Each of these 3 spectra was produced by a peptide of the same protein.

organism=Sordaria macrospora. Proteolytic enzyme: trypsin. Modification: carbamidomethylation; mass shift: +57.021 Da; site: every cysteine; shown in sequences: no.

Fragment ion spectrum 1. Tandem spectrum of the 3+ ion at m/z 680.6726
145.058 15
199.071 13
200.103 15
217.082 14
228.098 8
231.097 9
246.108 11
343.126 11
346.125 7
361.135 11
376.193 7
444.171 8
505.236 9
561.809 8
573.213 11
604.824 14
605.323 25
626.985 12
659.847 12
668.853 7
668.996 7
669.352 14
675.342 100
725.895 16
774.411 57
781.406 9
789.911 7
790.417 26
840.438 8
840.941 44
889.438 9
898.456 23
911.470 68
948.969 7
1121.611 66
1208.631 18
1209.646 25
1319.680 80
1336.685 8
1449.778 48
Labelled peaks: {"y3 +NSR": 376.193, "y4 +E": 505.236, "y6 +GL": 675.342, "y7 +V": 774.411, "y8 +H": 911.470, "y10 +PL": 1121.611, "y11 +S": 1208.631, "y11²⁺": 604.824, "y12 +Q": 1336.685, "y12²⁺": 668.853, "y13 +I": 1449.778, "y14²⁺ +E": 789.911, "y15²⁺ +T": 840.438, "b2 +SG": 145.058, "b3 +T": 246.108, "b4 +D": 361.135, "y12-NH3": 1319.680, "y12-H2O²⁺": 659.847, "y14-NH3²⁺": 781.406, "y16-NH3²⁺": 889.438, "b3-H2O": 228.098, "b4-H2O": 343.126, "b5-H2O": 444.171, "b6-H2O": 573.213, "internal-TD-H2O": 199.071, "internal-TD": 217.082, "internal-TE": 231.097, "internal-DTE": 346.125}
What it could be:
1. SGTDTEIQSPLHVGLENSR (very strong)

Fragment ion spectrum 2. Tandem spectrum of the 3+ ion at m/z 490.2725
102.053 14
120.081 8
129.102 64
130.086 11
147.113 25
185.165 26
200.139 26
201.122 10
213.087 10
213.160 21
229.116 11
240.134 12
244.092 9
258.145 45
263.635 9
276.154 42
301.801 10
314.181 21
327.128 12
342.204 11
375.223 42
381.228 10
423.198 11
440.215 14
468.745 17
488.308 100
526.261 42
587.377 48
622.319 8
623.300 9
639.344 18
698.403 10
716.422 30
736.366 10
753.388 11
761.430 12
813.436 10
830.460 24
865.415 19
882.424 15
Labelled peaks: {"y1 +K": 147.113, "y2 +E": 276.154, "y3 +V": 375.223, "y4 +L": 488.308, "y5 +V": 587.377, "y6 +E": 716.422, "y7 +N": 830.460, "b2 +AK": 200.139, "b3 +N": 314.181, "b5 +PD": 526.261, "b5²⁺": 263.635, "b6 +L": 639.344, "b7 +N": 753.388, "b8 +E": 882.424, "y1-H2O": 129.102, "y1-NH3": 130.086, "y2-H2O": 258.145, "y6-H2O": 698.403, "y7-NH3": 813.436, "b6-NH3": 622.319, "b7-NH3": 736.366, "internal-VL-CO": 185.165, "internal-DL-CO": 201.122, "internal-PD": 213.087, "internal-VL": 213.160, "internal-DL": 229.116, "internal-NE": 244.092, "internal-NPD": 327.128, "internal-EVL": 342.204, "internal-NPDL": 440.215}
What it could be:
1. AKNPDLNEVLVEK (very strong)

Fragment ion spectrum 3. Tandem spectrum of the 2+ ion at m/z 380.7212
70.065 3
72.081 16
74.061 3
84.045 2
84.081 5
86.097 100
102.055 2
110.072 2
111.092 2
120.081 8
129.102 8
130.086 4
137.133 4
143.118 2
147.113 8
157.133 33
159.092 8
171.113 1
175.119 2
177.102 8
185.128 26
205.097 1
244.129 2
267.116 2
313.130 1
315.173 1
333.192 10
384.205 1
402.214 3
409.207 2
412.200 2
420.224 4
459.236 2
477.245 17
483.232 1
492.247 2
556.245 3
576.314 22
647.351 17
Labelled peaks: {"y1 +K": 147.113, "y2 +W": 333.192, "y3 +S": 420.224, "y4 +G": 477.245, "y5 +V": 576.314, "y6 +A": 647.351, "b2 +IA": 185.128, "y1-H2O": 129.102, "y1-NH3": 130.086, "y3-H2O": 402.214, "y4-H2O": 459.236, "y6-H2O²⁺": 315.173, "a2": 157.133, "internal-AV-CO": 143.118, "internal-AV": 171.113, "internal-VGS": 244.129, "imm V": 72.081, "imm K-NH3": 84.081, "imm L/I": 86.097, "imm W": 159.092}
What it could be:
1. IAVGSWK (very strong)

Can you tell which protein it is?
L-2,4-diaminobutyrate decarboxylase (SMACR_03218, A0A8S9A2H7).

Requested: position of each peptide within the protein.
SGTDTEIQSPLHVGLENSR (420-438), AKNPDLNEVLVEK (503-515), IAVGSWK (537-543).

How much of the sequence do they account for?
39 of 560 residues (7%).